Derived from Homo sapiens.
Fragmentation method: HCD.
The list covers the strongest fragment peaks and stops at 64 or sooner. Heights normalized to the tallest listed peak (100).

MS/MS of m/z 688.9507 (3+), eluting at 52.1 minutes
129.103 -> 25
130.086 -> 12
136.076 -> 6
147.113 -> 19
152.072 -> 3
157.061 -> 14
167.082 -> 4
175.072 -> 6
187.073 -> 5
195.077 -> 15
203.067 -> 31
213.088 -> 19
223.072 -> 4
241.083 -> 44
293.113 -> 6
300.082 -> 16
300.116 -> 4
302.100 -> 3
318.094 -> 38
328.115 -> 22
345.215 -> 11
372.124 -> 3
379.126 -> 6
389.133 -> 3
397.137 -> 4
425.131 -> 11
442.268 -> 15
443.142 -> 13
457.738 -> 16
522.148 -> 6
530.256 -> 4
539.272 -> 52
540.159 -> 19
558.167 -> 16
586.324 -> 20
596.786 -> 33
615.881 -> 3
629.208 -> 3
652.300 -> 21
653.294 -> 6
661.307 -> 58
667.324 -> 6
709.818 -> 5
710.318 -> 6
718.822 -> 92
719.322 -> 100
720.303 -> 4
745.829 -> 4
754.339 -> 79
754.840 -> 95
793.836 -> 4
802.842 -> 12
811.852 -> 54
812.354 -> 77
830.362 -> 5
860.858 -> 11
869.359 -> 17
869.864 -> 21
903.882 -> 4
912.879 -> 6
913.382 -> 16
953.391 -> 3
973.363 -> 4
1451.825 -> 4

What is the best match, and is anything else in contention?
[Gln->pyro-Glu]-QESDDADEDYGRDSGPPTK
Confidence in the match: near certain, 99%

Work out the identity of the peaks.
y1-H2O+ (129.103), y1-NH3+ (130.086), immonium Y (136.076), y1+ (147.113), internal-SD-CO (175.072), internal-DA (187.073), internal-SD (203.067), a2+ (213.088), b2-H2O+ (223.072), b2+ (241.083), internal-SDD-H2O (300.082), a3+ (300.116), internal-DDA (302.100), internal-SDD (318.094), b3+ (328.115), y3+ (345.215), internal-SDDA (389.133), b4-H2O+ (425.131), y4+ (442.268), b4+ (443.142), y9++ (457.738), y10++ (539.272), b5-H2O+ (540.159), b5+ (558.167), y6+ (586.324), y11++ (596.786), b6+ (629.208), y12-H2O++ (652.300), y12++ (661.307), y13-H2O++ (709.818), y13-H2O++ isotope (710.318), y13++ (718.822), y13++ isotope (719.322), y14-NH3++ (745.829), y14++ (754.339), y14++ isotope (754.840), y15-H2O++ (802.842), y15++ (811.852), y15++ isotope (812.354), y16-NH3++ (860.858), y16++ (869.359), y16++ isotope (869.864), y17-H2O++ (903.882), y17++ (912.879)

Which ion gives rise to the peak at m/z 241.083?
m/z 241.083: b2+, the first 2 residues (QE), charge 1+.

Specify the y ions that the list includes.
y1, y3, y4, y6, y9, y10, y11, y12, y13, y14, y15, y16 and y17.

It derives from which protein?
Nuclear ubiquitous casein and cyclin-dependent kinase substrate 1 (NUCKS1, Q9H1E3), residues 17 to 35.